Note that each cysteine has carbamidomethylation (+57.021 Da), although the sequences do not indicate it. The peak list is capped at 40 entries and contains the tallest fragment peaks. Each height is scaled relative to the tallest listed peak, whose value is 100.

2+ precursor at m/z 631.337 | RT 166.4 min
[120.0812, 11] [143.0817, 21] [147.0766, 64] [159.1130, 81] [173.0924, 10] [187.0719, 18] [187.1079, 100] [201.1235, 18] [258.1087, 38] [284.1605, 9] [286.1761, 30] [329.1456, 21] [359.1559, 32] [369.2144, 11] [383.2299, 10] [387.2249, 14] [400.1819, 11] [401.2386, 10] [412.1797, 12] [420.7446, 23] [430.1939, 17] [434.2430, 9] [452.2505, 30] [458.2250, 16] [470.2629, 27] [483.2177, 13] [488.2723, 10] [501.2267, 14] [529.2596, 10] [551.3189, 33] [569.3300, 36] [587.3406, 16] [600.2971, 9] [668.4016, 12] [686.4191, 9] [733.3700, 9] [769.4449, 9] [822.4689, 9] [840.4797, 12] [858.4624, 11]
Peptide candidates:
* SVVTTVVTAADAAG	0.99
Theoretical neutral mass: 1260.6561 Da | Intensity explained: 69% | Cleavages seen: 6 of 13 | Precursor neutral mass: 1260.659 Da
Peaks accounted for:
- 143.0817: int(AA)
- 147.0766: y2
- 159.1130: a2
- 173.0924: int(TA)
- 187.0719: int(AD)
- 187.1079: b2
- 201.1235: int(VT)
- 258.1087: int(AAD)
- 286.1761: b3
- 329.1456: int(AADA)
- 359.1559: int(TAAD)
- 369.2144: b4-18
- 387.2249: b4
- 401.2386: int(VVTT)
- 470.2629: b5-18
- 488.2723: b5
- 569.3300: b6-18
- 587.3406: b6
- 668.4016: b7-18
- 769.4449: b8-18
- 840.4797: b9-18

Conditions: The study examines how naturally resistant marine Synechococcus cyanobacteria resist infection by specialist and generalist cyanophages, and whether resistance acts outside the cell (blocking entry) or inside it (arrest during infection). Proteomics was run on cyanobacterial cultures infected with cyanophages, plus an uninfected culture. Sample conditions: organism: Synechococcus; treatment: cyanophage infection. Digestion of the proteins employed trypsin. Precursors were fragmented using HCD; instrument: Q Exactive.